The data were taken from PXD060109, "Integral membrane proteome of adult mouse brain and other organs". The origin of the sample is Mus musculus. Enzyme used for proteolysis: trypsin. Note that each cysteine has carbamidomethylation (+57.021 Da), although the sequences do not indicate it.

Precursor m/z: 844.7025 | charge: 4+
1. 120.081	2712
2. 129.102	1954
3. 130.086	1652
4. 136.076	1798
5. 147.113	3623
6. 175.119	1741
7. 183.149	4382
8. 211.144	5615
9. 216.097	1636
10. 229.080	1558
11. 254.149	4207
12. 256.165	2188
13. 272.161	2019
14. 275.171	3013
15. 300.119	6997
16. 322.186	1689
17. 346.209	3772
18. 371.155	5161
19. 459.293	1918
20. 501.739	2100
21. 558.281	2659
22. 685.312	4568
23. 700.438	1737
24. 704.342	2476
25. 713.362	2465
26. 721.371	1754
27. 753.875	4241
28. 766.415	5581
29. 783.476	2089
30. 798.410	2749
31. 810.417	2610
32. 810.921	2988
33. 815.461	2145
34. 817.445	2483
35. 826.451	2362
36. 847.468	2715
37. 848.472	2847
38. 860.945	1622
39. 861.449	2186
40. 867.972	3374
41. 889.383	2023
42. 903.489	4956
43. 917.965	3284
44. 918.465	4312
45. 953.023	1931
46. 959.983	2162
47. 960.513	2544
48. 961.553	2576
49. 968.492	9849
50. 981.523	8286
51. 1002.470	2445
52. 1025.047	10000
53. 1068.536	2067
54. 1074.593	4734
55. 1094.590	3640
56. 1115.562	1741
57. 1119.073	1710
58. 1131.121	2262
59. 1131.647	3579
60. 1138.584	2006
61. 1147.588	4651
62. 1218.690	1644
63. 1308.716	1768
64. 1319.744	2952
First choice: QM[Oxidation]GWALADLLLVSGVATATTLAWHRVSPPAAR (confidence 90%)
Chemical formula: C152H243N43O42S
Theoretical neutral mass: 3374.7922 Da
Error: -3.3 ppm
Bond coverage: 11 of 31
Taxon: Mus musculus
Neutral mass: 3374.781 Da
Order taken from the database: Q1-D8, A18-A31
Fragment assignments:
  175.119 y1
  256.165 internal ALA
  685.312 b6-H2O
  817.445 y15^2
  867.972 y16^2
  889.383 b8
  903.489 y17^2
  953.023 y18^2
  981.523 y19^2
  1002.470 b9
  1025.047 y20^2
  1074.593 y21^2
  1115.562 b10
  1131.121 y22^2
Another precursor seems to contribute: GTLMELGISPIVTSGLIM[Oxidation]QLLAGAK [z=3] - y1 147.113, b3 272.161, y3 275.171, y4 346.209, y5 459.293, y7 700.438, y8 847.468